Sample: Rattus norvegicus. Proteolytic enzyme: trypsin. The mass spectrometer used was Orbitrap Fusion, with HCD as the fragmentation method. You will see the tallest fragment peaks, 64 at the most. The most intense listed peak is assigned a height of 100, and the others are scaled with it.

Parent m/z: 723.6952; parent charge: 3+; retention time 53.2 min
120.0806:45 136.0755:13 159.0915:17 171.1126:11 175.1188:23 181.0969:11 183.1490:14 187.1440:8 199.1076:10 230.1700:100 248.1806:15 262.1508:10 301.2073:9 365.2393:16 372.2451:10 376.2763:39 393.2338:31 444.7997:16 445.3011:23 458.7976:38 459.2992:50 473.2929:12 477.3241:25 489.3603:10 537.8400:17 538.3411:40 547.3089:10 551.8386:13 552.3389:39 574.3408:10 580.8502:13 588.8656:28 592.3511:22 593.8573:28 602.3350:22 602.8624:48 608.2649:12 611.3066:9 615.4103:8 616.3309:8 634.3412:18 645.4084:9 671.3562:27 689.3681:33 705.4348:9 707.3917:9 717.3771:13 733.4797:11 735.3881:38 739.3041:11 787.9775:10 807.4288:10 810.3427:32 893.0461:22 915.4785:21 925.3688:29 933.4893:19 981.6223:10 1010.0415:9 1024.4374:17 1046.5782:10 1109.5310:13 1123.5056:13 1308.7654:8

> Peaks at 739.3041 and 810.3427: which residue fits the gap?
That is a gap of 71.0386, so it matches alanine (A) (residue mass 71.0371).

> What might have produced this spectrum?
[TMT6plex]-YPGSTPTIVVDAMC[Carbamidomethyl]C[Carbamidomethyl]LR [very strong, 99%]

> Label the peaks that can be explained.
immonium Y (136.0755); y1 (175.1188); whole tag (230.1700); a1 (365.2393); b1 (393.2338); b3 (547.3089); y4 (608.2649); b4-H2O (616.3309); b4 (634.3412); a5 (707.3917); b5-H2O (717.3771); b5 (735.3881); y5 (739.3041); y6 (810.3427); b7-H2O (915.4785); y7 (925.3688); b7 (933.4893); y8 (1024.4374); b8 (1046.5782); y9 (1123.5056)

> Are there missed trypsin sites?
There are none.